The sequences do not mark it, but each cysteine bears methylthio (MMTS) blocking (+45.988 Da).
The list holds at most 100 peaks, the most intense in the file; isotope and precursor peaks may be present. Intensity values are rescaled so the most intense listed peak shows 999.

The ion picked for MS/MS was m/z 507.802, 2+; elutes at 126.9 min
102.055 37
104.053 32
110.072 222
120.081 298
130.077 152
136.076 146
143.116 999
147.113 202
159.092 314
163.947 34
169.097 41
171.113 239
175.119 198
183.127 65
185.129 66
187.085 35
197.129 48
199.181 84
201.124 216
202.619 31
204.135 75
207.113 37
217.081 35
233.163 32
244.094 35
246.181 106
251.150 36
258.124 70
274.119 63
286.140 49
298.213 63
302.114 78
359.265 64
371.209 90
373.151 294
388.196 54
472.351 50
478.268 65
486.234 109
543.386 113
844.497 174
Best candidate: GLDWALIVK, probability 99%
Chemical formula: C49H79N11O12
Calculated mass: 1013.5910 Da
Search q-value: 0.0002
Order taken from the database: G1-L2
Matched peaks:
- a2, 143.116
- y1, 147.113
- imm W, 159.092
- b2, 171.113
- internal-AL, 185.129
- y2, 246.181
- internal-WA, 258.124
- internal-DW-CO, 274.119
- b3, 286.140
- internal-ALI, 298.213
- internal-DW, 302.114
- y3, 359.265
- internal-WAL, 371.209
- internal-DWA, 373.151
- y4, 472.351
- internal-LDWA, 486.234
- y5, 543.386
- y7, 844.497

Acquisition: The sample analysed here came from Gallus gallus. The sample: strain: specific-pathogen-free White Leghorn; material: spleen; time: 4 days post-infection. Proteins were subjected to digestion with trypsin. Data acquired on Q Exactive.